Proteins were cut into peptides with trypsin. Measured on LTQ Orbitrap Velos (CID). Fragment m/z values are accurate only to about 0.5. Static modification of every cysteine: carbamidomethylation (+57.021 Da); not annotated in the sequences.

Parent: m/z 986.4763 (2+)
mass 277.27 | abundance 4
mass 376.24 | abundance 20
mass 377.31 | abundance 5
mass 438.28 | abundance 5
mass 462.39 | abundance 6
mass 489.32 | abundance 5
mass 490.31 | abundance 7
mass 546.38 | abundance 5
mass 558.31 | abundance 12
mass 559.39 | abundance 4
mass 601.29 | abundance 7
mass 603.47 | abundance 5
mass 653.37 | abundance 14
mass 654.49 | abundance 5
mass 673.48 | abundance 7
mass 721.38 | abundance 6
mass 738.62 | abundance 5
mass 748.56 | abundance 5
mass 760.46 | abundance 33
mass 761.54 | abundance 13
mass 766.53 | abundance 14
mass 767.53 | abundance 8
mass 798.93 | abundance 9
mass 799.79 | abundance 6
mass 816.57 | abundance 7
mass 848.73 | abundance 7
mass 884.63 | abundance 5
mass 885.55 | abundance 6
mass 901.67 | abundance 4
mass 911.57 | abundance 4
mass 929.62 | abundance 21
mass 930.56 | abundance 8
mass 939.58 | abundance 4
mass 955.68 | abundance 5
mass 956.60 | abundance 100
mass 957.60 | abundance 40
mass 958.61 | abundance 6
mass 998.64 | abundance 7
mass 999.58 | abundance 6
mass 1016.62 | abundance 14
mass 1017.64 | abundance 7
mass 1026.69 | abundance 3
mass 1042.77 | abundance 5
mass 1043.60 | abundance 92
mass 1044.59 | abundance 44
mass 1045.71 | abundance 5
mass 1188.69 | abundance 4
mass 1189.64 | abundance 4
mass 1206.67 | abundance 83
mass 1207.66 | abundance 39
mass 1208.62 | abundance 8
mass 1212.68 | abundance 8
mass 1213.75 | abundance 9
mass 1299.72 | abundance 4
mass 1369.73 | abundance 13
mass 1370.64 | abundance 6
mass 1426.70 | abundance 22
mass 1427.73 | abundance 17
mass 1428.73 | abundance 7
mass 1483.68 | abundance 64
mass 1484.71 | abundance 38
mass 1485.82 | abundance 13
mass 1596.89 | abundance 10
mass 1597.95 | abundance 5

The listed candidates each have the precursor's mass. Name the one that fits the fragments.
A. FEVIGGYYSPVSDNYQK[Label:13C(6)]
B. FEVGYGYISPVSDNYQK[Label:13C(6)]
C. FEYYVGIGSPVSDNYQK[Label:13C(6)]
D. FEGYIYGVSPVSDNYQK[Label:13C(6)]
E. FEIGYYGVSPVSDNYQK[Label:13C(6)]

A, that is, FEVIGGYYSPVSDNYQK[Label:13C(6)]. Matched ions (b and y): 22 for A, 16 for B, 15 for C, 12 for D and 11 for E.

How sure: 99%
Marked peaks: 558.31 [y4]; 673.48 [y5]; 760.46 [y6]; 956.60 [y8]; 1043.60 [y9]; 1206.67 [y10]; 1369.73 [y11]; 1426.70 [y12]; 1483.68 [y13]; 1596.89 [y14]; 798.93 [y14(2+)]; 848.73 [y15(2+)]; 277.27 [b2]; 376.24 [b3]; 489.32 [b4]; 546.38 [b5]; 603.47 [b6]; 766.53 [b7]; 929.62 [b8]; 1016.62 [b9]; 1212.68 [b11]; 1299.72 [b12]; 939.58 [y8-NH3]; 1188.69 [y10-H2O]; 748.56 [b7-H2O]; 911.57 [b8-H2O]; 998.64 [b9-H2O]; 738.62 [a7]; 377.31 [b3+i]; 559.39 [y4+i]; 761.54 [y6+i]; 767.53 [b7+i]; 930.56 [b8+i]; 957.60 [y8+i]; 1017.64 [b9+i]; 1044.59 [y9+i]; 1207.66 [y10+i]; 1370.64 [y11+i]; 1427.73 [y12+i]; 1484.71 [y13+i]; 1597.95 [y14+i]